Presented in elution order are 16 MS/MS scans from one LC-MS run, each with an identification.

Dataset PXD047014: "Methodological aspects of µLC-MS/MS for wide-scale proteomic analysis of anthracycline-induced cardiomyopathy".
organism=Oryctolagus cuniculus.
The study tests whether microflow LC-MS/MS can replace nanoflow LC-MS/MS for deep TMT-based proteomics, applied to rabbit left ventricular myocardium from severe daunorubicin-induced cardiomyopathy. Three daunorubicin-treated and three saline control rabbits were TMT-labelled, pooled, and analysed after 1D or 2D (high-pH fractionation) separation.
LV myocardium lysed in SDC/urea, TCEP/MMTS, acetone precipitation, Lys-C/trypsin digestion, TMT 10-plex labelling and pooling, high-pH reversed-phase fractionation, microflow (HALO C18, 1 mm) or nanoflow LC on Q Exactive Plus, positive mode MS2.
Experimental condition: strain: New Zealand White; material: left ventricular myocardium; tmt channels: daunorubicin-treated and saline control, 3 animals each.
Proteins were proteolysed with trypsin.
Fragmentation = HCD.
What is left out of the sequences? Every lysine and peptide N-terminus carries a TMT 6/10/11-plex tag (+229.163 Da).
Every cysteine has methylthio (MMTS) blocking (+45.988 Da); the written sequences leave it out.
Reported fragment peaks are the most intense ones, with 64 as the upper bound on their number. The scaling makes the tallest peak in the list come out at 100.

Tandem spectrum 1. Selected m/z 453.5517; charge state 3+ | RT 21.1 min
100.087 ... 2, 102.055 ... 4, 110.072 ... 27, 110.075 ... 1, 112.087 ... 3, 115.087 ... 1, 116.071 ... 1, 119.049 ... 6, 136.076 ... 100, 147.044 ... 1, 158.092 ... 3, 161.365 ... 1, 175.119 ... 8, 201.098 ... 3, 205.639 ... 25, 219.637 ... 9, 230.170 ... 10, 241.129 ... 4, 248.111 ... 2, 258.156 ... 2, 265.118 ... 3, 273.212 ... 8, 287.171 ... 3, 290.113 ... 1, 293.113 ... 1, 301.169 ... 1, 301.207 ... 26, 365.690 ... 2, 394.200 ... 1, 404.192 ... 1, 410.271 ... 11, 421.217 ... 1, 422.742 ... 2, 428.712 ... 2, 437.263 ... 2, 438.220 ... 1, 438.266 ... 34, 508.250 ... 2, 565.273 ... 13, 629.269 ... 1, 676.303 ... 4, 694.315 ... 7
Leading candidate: AHYEGSYM(ox)R
ID confidence: 98%
Modified residues: oxidation on M8
Precursor error: +3.3 ppm
Cleavages seen: 6 of 8
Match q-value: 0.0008
Protein: Caveolae associated protein 2 (CAVIN2, G1TEA3)
Taxon: Oryctolagus cuniculus
Observed mass: 1357.633 Da
Marked peaks: {"imm. Y": 136.08, "b2": 438.27, "imm. H": 110.07, "b1": 301.21, "y5-64": 565.27, "a2": 410.27, "tag ion": 230.17, "b2^2": 219.64, "a1": 273.21, "y1": 175.12, "y6-64": 694.32, "imm. E": 102.06, "imm. R-17": 112.09, "internal YE-28": 265.12, "y1-17": 158.09, "y2-64": 258.16, "y4-64": 508.25, "b4^2": 365.69, "b6-18^2": 428.71, "y5": 629.27, "y3-64": 421.22, "internal YE": 293.11, "b5^2": 394.20, "b3^2": 301.17}

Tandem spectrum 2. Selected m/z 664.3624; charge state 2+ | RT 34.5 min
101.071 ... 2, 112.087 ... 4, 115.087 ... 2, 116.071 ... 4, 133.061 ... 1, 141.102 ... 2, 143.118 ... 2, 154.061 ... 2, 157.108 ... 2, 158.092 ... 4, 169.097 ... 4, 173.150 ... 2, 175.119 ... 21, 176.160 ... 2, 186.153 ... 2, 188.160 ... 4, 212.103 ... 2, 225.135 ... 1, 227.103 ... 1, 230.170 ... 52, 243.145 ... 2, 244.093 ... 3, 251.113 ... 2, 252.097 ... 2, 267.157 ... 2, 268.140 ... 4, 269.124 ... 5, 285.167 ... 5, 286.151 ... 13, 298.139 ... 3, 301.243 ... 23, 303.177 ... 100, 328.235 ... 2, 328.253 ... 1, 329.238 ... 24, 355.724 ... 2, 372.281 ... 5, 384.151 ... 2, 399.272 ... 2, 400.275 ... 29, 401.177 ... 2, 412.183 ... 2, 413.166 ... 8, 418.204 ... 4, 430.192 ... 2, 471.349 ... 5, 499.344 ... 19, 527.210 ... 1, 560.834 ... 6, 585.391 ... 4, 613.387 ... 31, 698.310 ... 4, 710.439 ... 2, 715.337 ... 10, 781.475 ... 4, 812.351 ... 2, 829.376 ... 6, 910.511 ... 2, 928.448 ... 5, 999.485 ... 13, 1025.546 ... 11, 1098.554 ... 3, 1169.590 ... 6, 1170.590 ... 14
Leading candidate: VAVNPAEDQR
ID confidence: 99%
Modified residues: only the fixed ones
Precursor error: +0.6 ppm
Cleavages seen: 9 of 9
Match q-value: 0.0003
Protein: Synaptopodin-2 (SYNPO2, G1SW82)
Taxon: Oryctolagus cuniculus
Observed mass: 1326.710 Da
Marked peaks: {"y2": 303.18, "tag ion": 230.17, "b4": 613.39, "b2": 400.28, "b1": 329.24, "a1": 301.24, "y1": 175.12, "b3": 499.34, "y2-17": 286.15, "y9": 999.49, "b8": 1025.55, "y6": 715.34, "internal PAED": 413.17, "y7": 829.38, "a3": 471.35, "a2": 372.28, "y8": 928.45, "y2-18": 285.17, "y1-17": 158.09, "imm. R-17": 112.09, "y3": 418.20, "a4": 585.39, "b6": 781.48, "internal PA": 169.10, "y6-17": 698.31, "internal DQ": 244.09, "internal PAE": 298.14, "internal PA-28": 141.10, "y7-17": 812.35, "imm. Q": 101.07, "y1-18": 157.11, "internal NP": 212.10, "y3-17": 401.18, "b5": 710.44, "b7": 910.51, "internal NPAE": 412.18}

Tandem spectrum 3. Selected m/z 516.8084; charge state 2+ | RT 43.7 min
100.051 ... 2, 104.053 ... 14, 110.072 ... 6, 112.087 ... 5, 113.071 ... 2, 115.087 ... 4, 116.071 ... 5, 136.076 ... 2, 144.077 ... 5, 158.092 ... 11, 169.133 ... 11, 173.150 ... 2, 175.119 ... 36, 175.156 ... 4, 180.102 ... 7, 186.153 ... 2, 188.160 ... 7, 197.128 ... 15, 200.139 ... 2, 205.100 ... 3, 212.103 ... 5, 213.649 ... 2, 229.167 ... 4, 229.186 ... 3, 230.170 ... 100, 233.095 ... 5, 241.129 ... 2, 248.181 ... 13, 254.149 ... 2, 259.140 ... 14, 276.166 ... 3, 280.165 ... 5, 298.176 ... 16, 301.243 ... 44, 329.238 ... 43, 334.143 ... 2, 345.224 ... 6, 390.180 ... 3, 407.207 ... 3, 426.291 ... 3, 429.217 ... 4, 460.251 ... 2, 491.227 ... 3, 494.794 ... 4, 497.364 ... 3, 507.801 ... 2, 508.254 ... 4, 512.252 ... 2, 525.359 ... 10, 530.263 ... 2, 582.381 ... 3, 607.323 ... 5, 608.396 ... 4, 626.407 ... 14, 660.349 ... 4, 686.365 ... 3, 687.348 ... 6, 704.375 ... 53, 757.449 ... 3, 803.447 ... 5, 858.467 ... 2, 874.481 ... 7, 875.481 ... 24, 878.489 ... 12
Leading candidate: VPVTMTR
ID confidence: 99%
Modified residues: only the fixed ones
Precursor error: +2.1 ppm
Cleavages seen: 6 of 6
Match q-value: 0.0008
Protein: Titin (A0A5F9CAU8)
Taxon: Oryctolagus cuniculus
Observed mass: 1031.602 Da
Marked peaks: {"tag ion": 230.17, "y6": 704.38, "a1": 301.24, "b1": 329.24, "y1": 175.12, "internal PVT": 298.18, "internal PV": 197.13, "imm. M": 104.05, "b4": 626.41, "y2-17": 259.14, "y1-17": 158.09, "internal PV-28": 169.13, "b3": 525.36, "y6-17": 687.35, "internal PVT-18": 280.17, "imm. R-17": 112.09, "y5": 607.32, "internal TM": 233.10, "b4-18": 608.40, "internal PVTM": 429.22, "y4": 508.25, "y2": 276.17, "internal TM-28": 205.10, "y6-18": 686.37, "y3": 407.21, "y3-17": 390.18, "b5": 757.45, "y4-17": 491.23, "a3": 497.36, "b2": 426.29, "parent-18^2": 507.80, "internal TMT": 334.14, "internal PVTMT": 530.26}

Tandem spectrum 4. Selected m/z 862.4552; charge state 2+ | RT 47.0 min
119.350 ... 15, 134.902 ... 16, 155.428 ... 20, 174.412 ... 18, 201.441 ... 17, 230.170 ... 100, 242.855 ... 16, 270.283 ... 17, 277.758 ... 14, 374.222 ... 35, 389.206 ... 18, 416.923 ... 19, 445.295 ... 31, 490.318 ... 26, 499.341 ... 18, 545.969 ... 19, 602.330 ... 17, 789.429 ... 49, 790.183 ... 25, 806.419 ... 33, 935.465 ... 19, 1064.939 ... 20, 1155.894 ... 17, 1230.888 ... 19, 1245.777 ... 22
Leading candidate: GSVEGFEPSDNK
ID confidence: 90%
Modified residues: only the fixed ones
Precursor error: +7.4 ppm
Cleavages seen: 5 of 11
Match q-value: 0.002
Protein: Signal recognition particle 14 kDa protein (SRP14, G1TQX1)
Taxon: Oryctolagus cuniculus
Observed mass: 1722.896 Da
Marked peaks: {"tag ion": 230.17, "y5": 789.43, "b2": 374.22, "b6": 806.42, "a3": 445.30, "y2": 490.32, "b7": 935.47, "b4": 602.33}

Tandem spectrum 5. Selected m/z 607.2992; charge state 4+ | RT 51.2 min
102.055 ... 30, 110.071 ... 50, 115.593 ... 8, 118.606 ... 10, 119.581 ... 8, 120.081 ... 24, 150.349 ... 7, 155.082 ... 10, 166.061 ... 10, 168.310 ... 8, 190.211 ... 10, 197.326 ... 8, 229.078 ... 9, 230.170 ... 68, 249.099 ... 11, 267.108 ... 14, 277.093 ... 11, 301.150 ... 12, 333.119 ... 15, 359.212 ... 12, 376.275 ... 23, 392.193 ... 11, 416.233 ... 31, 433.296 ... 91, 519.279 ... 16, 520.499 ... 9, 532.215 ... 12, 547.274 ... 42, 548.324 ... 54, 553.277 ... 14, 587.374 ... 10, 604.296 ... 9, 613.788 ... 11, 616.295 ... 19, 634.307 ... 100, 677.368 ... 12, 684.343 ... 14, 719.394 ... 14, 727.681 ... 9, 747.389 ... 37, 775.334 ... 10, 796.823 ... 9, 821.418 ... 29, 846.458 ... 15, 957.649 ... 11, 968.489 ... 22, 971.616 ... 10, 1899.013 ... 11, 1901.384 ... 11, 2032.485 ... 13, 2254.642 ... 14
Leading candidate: EGMSIVEAM(ox)EHFGSENGK
ID confidence: 90%
Modified residues: oxidation on M9
Precursor error: +0.7 ppm
Cleavages seen: 8 of 17
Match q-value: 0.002
Observed mass: 2425.168 Da
Marked peaks: {"b4": 634.31, "y2": 433.30, "tag ion": 230.17, "imm. H": 110.07, "b3": 547.27, "b5": 747.39, "b2": 416.23, "imm. E": 102.06, "imm. F": 120.08, "y1": 376.28, "b4-18": 616.30, "a3": 519.28, "b6": 846.46, "a5": 719.39, "internal EH": 267.11, "b1": 359.21, "internal EH-18": 249.10}

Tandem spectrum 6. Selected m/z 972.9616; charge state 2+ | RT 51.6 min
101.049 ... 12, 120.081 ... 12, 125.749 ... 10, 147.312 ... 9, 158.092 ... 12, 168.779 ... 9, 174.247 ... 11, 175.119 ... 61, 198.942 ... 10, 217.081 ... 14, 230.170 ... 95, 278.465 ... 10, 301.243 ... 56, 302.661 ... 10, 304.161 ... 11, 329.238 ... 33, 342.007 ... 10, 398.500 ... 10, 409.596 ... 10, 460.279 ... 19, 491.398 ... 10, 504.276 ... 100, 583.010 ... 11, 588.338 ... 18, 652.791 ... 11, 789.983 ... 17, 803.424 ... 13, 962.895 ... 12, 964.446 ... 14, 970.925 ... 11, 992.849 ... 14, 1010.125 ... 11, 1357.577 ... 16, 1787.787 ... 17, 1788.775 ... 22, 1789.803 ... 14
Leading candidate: VMQENSSSFSDLSER
ID confidence: 90%
Modified residues: only the fixed ones
Precursor error: -0.6 ppm
Cleavages seen: 6 of 14
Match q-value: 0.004
Protein: Myopalladin (MYPN, G1SY79)
Taxon: Oryctolagus cuniculus
Observed mass: 1943.909 Da
Marked peaks: {"y4": 504.28, "tag ion": 230.17, "y1": 175.12, "a1": 301.24, "b1": 329.24, "b2": 460.28, "b3": 588.34, "y12": 1357.58, "parent-17^2": 964.45, "internal SE": 217.08, "y1-17": 158.09, "imm. F": 120.08, "y2": 304.16}

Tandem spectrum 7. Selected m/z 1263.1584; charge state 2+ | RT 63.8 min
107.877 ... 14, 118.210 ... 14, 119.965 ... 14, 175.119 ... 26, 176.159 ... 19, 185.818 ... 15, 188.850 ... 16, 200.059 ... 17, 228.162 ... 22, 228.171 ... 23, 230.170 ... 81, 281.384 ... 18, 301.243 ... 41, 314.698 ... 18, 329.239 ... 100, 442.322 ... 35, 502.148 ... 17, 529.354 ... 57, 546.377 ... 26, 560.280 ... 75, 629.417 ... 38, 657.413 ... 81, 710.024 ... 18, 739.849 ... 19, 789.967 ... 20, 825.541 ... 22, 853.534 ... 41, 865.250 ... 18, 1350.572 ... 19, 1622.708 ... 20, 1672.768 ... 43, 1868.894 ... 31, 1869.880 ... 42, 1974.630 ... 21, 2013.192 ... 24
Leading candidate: VLSQPVPSAAAEAELASDQQER
ID confidence: 90%
Modified residues: only the fixed ones
Precursor error: +2.0 ppm
Cleavages seen: 7 of 21
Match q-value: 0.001
Protein: Hsp70-binding protein 1 (HSPBP1, G1TJR5)
Taxon: Oryctolagus cuniculus
Observed mass: 2524.302 Da
Marked peaks: {"b1": 329.24, "b4": 657.41, "tag ion": 230.17, "y4": 560.28, "b3": 529.35, "y16": 1672.77, "a1": 301.24, "b6": 853.53, "a4": 629.42, "b2": 442.32, "y18": 1868.89, "y1": 175.12, "a6": 825.54}

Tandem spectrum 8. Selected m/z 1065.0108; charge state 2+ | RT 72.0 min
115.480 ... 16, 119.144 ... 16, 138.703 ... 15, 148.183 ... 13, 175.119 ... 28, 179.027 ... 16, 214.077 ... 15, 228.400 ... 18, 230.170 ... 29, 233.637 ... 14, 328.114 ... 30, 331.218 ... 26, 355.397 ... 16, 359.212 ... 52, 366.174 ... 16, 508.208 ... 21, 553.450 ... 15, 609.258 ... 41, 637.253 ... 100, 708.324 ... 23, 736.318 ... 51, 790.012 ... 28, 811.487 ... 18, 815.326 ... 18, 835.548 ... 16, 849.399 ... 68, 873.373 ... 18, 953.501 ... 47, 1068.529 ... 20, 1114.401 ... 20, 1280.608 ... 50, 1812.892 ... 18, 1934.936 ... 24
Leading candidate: ECEVLPDDTVSTLYNR
ID confidence: 99%
Modified residues: only the fixed ones
Precursor error: +2.4 ppm
Cleavages seen: 8 of 15
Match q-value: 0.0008
Protein: 10-formyltetrahydrofolate dehydrogenase (ALDH1L1, G1T8P1)
Taxon: Oryctolagus cuniculus
Observed mass: 2128.007 Da
Marked peaks: {"b3": 637.25, "b5": 849.40, "b1": 359.21, "b4": 736.32, "y11": 1280.61, "y8": 953.50, "a3": 609.26, "internal PDD": 328.11, "tag ion": 230.17, "y1": 175.12, "a1": 331.22, "a4": 708.32, "b2": 508.21, "y9": 1068.53}

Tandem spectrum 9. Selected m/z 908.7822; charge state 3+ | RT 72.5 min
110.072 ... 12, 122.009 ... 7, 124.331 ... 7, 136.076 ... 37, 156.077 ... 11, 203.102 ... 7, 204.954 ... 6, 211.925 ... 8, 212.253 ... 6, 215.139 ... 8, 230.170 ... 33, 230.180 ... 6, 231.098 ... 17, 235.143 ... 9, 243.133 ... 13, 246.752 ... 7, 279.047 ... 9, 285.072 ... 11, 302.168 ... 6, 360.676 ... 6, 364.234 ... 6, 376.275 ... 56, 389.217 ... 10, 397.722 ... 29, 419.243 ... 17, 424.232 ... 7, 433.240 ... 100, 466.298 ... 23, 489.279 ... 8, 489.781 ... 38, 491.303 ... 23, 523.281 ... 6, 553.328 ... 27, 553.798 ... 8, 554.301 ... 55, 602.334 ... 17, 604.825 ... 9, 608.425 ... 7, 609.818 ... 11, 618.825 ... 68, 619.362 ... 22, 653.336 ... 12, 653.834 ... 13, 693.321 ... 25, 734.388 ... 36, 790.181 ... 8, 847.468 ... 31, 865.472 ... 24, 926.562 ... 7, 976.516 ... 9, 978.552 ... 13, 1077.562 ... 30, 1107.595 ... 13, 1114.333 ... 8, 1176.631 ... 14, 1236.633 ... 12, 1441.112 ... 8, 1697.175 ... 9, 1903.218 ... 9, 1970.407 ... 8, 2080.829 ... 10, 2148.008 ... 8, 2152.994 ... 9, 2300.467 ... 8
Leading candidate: VHSPSGALEECYVTEIDQDK
ID confidence: 99%
Modified residues: only the fixed ones
Precursor error: +2.2 ppm
Cleavages seen: 16 of 19
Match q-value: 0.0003
Observed mass: 2723.325 Da
Marked peaks: {"b7^2": 433.24, "b10^2": 618.83, "y1": 376.28, "b9^2": 554.30, "b8^2": 489.78, "imm. Y": 136.08, "y4": 734.39, "tag ion": 230.17, "y5": 847.47, "y7": 1077.56, "b6^2": 397.72, "b3": 553.33, "b11^2": 693.32, "b7": 865.47, "b2": 466.30, "y2": 491.30, "y3": 619.36, "y3-17": 602.33, "internal TE": 231.10, "y8": 1176.63, "b8": 978.55, "b9": 1107.60, "internal LE": 243.13, "b10": 1236.63, "imm. H": 110.07, "b10-18^2": 609.82, "internal EC": 279.05, "y6": 976.52, "internal LE-28": 215.14, "internal TE-28": 203.10}

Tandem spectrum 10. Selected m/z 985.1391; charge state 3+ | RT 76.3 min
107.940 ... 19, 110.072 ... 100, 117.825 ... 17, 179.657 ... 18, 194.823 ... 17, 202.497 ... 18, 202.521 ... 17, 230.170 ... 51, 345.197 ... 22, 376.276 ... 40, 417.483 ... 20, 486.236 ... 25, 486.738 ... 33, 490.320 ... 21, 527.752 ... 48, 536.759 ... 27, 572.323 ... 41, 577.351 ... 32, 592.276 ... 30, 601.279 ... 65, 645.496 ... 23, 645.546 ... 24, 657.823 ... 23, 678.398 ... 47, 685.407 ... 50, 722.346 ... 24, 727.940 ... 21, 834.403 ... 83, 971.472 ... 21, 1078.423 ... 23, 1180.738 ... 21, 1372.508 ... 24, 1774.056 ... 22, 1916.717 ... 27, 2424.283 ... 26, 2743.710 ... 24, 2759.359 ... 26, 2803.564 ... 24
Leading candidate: DLNLCHTELEADLEQM(ox)ETSNK
ID confidence: 99%
Modified residues: oxidation on M16
Precursor error: +1.2 ppm
Cleavages seen: 13 of 20
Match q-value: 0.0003
Protein: Sorbin and SH3 domain containing 1 (SORBS1, A0A5F9CJZ8)
Taxon: Oryctolagus cuniculus
Observed mass: 2952.395 Da
Marked peaks: {"imm. H": 110.07, "b5": 834.40, "b8^2": 601.28, "tag ion": 230.17, "b4": 685.41, "b7-18^2": 527.75, "y4": 678.40, "b3": 572.32, "y1": 376.28, "y3": 577.35, "b8-18^2": 592.28, "b7^2": 536.76, "b6^2": 486.24, "b10^2": 722.35, "b9^2": 657.82, "b1": 345.20, "y2": 490.32, "b6": 971.47}

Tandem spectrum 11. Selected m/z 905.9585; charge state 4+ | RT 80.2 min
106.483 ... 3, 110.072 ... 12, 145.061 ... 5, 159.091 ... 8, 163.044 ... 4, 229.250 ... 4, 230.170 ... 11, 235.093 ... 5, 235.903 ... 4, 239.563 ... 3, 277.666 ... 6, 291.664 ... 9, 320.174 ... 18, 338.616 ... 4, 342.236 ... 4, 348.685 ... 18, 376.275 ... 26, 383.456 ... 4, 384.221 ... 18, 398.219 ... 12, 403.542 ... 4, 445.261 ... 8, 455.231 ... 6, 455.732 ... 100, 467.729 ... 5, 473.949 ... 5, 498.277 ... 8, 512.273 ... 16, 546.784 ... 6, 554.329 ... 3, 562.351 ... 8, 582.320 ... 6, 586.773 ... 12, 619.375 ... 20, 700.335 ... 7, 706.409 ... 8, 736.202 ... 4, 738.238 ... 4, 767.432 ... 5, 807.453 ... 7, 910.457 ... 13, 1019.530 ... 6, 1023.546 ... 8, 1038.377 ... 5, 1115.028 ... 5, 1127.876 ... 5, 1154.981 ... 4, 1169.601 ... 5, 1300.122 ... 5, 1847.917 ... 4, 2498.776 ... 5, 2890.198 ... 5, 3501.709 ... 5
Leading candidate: SQHGGVDICINNAGFARPDTLLDGSTSGWK
ID confidence: 90%
Modified residues: only the fixed ones
Precursor error: +3.6 ppm
Cleavages seen: 14 of 29
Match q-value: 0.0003
Protein: Dehydrogenase/reductase SDR family member 11 (DHRS11, A0A2Z6DUF7)
Taxon: Oryctolagus cuniculus
Observed mass: 3619.805 Da
Marked peaks: {"b7^2": 455.73, "y1": 376.28, "y3": 619.38, "b4^2": 320.17, "b5^2": 348.69, "b8^2": 512.27, "b7": 910.46, "b6^2": 398.22, "b9^2": 586.77, "imm. H": 110.07, "tag ion": 230.17, "b3^2": 291.66, "b2": 445.26, "imm. W": 159.09, "b8": 1023.55, "y2": 562.35, "y4": 706.41, "y5": 807.45, "b11^2": 700.34, "b3": 582.32, "internal GS": 145.06, "a3": 554.33}

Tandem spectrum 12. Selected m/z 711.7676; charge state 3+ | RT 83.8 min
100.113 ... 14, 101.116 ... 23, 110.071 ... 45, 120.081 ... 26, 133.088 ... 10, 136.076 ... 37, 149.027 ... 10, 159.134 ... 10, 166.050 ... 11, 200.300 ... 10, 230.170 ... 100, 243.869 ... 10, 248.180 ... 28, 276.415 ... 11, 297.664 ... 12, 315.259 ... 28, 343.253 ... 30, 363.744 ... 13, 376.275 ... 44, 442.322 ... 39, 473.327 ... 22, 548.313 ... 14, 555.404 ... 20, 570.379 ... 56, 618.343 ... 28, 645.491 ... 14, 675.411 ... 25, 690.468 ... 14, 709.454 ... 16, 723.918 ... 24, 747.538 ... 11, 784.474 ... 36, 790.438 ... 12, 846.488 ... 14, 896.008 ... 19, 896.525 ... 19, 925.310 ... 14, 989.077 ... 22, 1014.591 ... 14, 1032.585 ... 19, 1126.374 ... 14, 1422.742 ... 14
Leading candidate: LVINDFTYLVRPPK
ID confidence: 99%
Modified residues: only the fixed ones
Precursor error: +2.2 ppm
Cleavages seen: 9 of 13
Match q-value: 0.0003
Protein: Calcium uniporter protein (MCU, G1T890)
Taxon: Oryctolagus cuniculus
Observed mass: 2132.281 Da
Marked peaks: {"tag ion": 230.17, "y3": 570.38, "y1": 376.28, "b2": 442.32, "imm. Y": 136.08, "b5": 784.47, "b1": 343.25, "a1": 315.26, "imm. F": 120.08, "y9^2": 675.41, "y10-18^2": 723.92, "y2": 473.33, "b3": 555.40, "b7": 1032.59, "y4-17": 709.45, "y12^2": 846.49, "y4^2": 363.74}

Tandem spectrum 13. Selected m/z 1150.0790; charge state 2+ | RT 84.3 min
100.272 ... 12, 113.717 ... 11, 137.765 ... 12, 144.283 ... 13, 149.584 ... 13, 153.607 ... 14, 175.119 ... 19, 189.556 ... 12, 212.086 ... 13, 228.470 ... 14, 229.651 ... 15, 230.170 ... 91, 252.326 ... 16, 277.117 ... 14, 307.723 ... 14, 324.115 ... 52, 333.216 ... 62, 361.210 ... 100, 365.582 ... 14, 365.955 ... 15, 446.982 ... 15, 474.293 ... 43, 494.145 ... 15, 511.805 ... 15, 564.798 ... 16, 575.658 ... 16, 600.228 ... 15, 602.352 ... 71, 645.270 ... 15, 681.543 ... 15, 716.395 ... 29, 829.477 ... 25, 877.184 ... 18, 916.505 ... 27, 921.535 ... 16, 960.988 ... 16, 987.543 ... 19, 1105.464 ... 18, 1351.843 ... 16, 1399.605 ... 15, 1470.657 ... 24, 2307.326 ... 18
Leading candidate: MLQNLSASEGQLVVFECR
ID confidence: 99%
Modified residues: only the fixed ones
Precursor error: +2.7 ppm
Cleavages seen: 10 of 17
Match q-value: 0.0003
Protein: Myopalladin (MYPN, G1SY79)
Taxon: Oryctolagus cuniculus
Observed mass: 2298.143 Da
Marked peaks: {"b1": 361.21, "tag ion": 230.17, "b3": 602.35, "a1": 333.22, "y2": 324.12, "b2": 474.29, "b4": 716.40, "b6": 916.51, "b5": 829.48, "y13": 1470.66, "y1": 175.12, "b7": 987.54, "y4": 600.23, "internal FE": 277.12}

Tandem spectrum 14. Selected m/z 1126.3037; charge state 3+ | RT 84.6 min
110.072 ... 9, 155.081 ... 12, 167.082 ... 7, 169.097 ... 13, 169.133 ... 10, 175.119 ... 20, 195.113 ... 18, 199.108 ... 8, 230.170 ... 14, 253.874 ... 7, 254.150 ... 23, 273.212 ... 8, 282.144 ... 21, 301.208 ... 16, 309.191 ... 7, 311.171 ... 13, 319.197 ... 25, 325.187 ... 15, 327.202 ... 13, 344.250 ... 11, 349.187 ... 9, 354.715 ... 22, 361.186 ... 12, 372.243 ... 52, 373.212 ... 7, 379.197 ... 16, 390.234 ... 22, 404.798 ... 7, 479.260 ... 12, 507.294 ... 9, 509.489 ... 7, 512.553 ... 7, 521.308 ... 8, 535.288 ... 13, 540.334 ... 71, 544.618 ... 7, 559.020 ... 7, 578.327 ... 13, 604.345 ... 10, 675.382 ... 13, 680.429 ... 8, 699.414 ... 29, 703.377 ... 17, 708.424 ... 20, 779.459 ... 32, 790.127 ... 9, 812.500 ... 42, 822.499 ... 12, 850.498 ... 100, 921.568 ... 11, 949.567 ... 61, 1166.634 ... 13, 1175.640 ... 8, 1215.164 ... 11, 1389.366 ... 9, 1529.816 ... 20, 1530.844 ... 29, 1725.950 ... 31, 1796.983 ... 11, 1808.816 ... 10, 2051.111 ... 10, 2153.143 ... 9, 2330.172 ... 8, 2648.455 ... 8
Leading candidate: AAPAPAAAVPPPSPGVAPVPTGVFTDIPISNIR
ID confidence: 90%
Modified residues: only the fixed ones
Precursor error: +4.0 ppm
Cleavages seen: 14 of 32
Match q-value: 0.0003
Protein: Acetyltransferase component of pyruvate dehydrogenase complex (DLAT, A0A5F9C6Y0)
Taxon: Oryctolagus cuniculus
Observed mass: 3375.889 Da
Marked peaks: {"b8": 850.50, "b4": 540.33, "b9": 949.57, "b2": 372.24, "y7": 812.50, "b7": 779.46, "y16": 1725.95, "y6": 699.41, "internal PGV": 254.15, "internal PPS": 282.14, "y14": 1529.82, "b6": 708.42, "y1": 175.12, "internal PP": 195.11, "internal PPPS": 379.20, "b1": 301.21, "internal PGVA": 325.19, "tag ion": 230.17, "internal AP": 169.10, "internal APAA": 311.17, "internal PPSPGV": 535.29, "a8": 822.50, "internal PG": 155.08, "internal PAPAAA": 479.26, "a9": 921.57, "y17": 1796.98, "a2": 344.25, "internal PAAAVP": 507.29, "a6": 680.43, "a1": 273.21, "internal PGVAPV": 521.31, "internal PT": 199.11, "y10": 1175.64}

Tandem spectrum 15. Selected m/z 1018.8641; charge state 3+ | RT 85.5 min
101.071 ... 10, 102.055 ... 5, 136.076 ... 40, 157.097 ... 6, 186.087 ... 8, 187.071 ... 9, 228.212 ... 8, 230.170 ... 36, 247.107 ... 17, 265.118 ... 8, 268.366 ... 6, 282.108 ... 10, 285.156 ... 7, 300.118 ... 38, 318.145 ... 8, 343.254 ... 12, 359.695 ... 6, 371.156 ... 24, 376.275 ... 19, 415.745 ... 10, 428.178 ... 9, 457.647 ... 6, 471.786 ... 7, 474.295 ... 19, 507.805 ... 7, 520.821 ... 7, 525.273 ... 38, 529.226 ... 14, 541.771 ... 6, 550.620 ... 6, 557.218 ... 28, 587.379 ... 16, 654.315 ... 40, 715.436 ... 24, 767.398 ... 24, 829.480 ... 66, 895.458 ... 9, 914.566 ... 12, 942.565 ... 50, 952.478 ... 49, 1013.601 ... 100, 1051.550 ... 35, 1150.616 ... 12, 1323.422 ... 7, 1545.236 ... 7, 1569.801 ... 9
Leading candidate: LMLQNIAPSDAGEYTAVVGQLECK
ID confidence: 99%
Modified residues: only the fixed ones
Precursor error: +2.1 ppm
Cleavages seen: 16 of 23
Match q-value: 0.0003
Protein: Titin (Q28633)
Taxon: Oryctolagus cuniculus
Observed mass: 3053.570 Da
Marked peaks: {"b7": 1013.60, "b5": 829.48, "b6": 942.57, "y6": 952.48, "y3": 654.32, "imm. Y": 136.08, "internal PSD": 300.12, "y2": 525.27, "tag ion": 230.17, "y7": 1051.55, "internal PSDAGE": 557.22, "b4": 715.44, "y4": 767.40, "internal APSD": 371.16, "b2": 474.30, "y1": 376.28, "internal YT-18": 247.11, "b3": 587.38, "a6": 914.57, "y8": 1150.62, "b1": 343.25, "internal PSD-18": 282.11, "imm. Q": 101.07, "y5": 895.46, "b13": 1569.80, "internal PSDAG": 428.18, "internal DA": 187.07, "internal YT": 265.12, "internal GQ": 186.09, "internal VGQ": 285.16, "internal VG": 157.10, "imm. E": 102.06}

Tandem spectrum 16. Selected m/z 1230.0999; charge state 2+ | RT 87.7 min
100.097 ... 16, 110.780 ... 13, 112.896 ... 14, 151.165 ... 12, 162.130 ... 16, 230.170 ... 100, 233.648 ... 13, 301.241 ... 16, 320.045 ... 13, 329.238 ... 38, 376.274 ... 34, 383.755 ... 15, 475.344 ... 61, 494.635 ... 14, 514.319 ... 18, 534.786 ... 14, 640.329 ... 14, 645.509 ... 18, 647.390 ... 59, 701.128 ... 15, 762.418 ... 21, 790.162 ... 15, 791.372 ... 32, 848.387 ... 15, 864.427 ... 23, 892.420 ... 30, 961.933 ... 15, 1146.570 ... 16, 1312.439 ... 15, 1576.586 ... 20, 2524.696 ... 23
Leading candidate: VGQGCATPLALFCDDGDVK
ID confidence: 90%
Modified residues: only the fixed ones
Precursor error: +3.3 ppm
Cleavages seen: 8 of 18
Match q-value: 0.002
Protein: PrdX deacylase domain-containing protein 1 (LOC100358851, G1T1R0)
Taxon: Oryctolagus cuniculus
Observed mass: 2458.185 Da
Marked peaks: {"tag ion": 230.17, "y2": 475.34, "y4": 647.39, "b1": 329.24, "y1": 376.27, "b6": 791.37, "b7": 892.42, "a7": 864.43, "y5": 762.42, "b3": 514.32, "a1": 301.24}